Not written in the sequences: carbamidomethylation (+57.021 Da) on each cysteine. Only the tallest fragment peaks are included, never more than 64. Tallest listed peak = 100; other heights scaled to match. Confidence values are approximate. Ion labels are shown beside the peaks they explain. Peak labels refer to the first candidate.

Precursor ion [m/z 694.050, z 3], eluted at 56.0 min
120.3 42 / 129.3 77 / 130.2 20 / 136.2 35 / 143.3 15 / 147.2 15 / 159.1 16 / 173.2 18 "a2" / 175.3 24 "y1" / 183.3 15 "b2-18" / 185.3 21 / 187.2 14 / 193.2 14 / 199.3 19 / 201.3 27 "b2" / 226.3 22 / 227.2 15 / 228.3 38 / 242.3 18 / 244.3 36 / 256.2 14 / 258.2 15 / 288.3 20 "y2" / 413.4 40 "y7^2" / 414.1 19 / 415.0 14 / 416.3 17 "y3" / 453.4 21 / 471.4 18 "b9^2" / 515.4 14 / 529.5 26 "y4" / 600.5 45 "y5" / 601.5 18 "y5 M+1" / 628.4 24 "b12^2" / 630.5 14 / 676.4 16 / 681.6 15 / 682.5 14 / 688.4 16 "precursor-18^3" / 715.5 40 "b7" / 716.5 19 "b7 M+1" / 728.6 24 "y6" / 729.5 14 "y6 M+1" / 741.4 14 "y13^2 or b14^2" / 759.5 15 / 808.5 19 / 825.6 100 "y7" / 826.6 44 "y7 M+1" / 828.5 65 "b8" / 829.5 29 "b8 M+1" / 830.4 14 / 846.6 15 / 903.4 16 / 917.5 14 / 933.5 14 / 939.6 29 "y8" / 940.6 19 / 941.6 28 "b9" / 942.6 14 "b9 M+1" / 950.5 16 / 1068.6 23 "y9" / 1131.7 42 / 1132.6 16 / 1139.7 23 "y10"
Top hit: SLKEAADIIAENPQAIQLR
Reliability: 50%
Competing matches: SLKEAADIIAENPQALQLR, probability 50%
Observed mass: 2079.128 Da

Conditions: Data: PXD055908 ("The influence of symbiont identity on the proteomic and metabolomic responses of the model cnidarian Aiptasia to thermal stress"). The origin of the sample is Exaiptasia diaphana. Peptides were generated by digestion with trypsin. The mass spectrometer used was Orbitrap Fusion Lumos, with HCD as the fragmentation method. Fragment m/z values are accurate only to about 0.5.